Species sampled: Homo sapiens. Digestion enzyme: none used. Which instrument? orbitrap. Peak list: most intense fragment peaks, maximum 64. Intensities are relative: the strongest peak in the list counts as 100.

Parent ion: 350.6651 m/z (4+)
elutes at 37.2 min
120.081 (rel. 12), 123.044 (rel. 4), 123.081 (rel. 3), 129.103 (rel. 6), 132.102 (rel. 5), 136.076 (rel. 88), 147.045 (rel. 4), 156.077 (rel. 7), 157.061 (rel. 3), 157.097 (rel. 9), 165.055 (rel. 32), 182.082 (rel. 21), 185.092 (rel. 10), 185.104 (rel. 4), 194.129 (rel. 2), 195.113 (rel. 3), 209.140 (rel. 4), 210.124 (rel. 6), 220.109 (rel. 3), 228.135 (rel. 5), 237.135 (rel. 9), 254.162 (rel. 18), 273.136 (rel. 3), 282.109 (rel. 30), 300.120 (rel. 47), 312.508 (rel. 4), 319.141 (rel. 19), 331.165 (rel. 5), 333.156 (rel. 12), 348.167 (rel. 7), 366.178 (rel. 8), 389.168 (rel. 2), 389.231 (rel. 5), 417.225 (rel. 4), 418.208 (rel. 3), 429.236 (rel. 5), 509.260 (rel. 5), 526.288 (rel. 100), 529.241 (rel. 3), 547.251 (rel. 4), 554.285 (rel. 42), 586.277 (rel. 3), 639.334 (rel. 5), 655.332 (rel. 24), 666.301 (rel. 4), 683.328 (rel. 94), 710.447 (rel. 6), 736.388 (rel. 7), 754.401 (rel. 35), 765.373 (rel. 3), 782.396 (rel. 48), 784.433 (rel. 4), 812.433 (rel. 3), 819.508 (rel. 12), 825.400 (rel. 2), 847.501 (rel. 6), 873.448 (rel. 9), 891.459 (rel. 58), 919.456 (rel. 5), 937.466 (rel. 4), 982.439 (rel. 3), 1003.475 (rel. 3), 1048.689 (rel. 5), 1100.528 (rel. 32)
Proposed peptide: PSDPRYHEVHY
Confidence: almost certain, 99%
Modifications: none; Calculated mass: 1398.6317 Da; Backbone bonds with an ion: 7 of 10; Source protein: 28S rRNA (cytosine-C(5))-methyltransferase (NSUN5, Q96P11); Protein positions: 291-301; Species: Homo sapiens; Observed mass: 1398.631 Da
Matched peaks: 136.076 Imm-Y; 157.097 a2; 182.082 y1; 185.092 b2; 282.109 b3-H2O; 300.120 b3; 319.141 y2; 348.167 internal HEV-H2O; 366.178 internal HEV; 417.225 internal PRY; 418.208 y3; 529.241 y4-H2O; 547.251 y4; 554.285 internal PRYH; 586.277 internal RYHE; 666.301 y5-H2O; 683.328 internal PRYHE; 782.396 internal PRYHEV; 982.439 b8; 1003.475 y7; 1100.528 y8